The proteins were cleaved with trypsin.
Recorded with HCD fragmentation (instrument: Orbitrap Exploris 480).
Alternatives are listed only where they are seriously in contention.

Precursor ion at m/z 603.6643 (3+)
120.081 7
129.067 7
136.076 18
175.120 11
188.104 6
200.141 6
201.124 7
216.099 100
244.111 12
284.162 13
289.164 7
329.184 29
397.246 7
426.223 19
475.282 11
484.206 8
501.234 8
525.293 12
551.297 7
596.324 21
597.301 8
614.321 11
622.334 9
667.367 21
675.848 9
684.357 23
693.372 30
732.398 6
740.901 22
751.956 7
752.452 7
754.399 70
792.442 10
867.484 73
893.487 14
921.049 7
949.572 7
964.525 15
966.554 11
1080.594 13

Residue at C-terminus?
Arginine, symbol R.

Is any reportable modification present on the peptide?
No reportable modification.

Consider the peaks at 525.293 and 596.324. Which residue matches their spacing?
Delta = 71.031; match: alanine (A) (residue mass 71.037).

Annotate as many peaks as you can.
{"y1 +R": 175.120, "y2 +N": 289.164, "y3 +H": 426.223, "y4 +V": 525.293, "y5 +A": 596.324, "y6 +A": 667.367, "y7 +S": 754.399, "y8 +L": 867.484, "y9 +V": 966.554, "y10 +N": 1080.594, "y13++ +GTE": 684.357, "y14++ +L": 740.901, "b2 +TN": 216.099, "b3 +I": 329.184, "y13-NH3++": 675.848, "a2": 188.104, "internal LS": 201.124}

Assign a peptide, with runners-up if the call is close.
TNILGTENVLSAAVHNR, confident
Apparently also in the isolation window: GWATVAAFQTR (2+), giving b2 244.111, y4 551.297, y5 622.334, y6 693.372, y7 792.442, y8 893.487, y9 964.525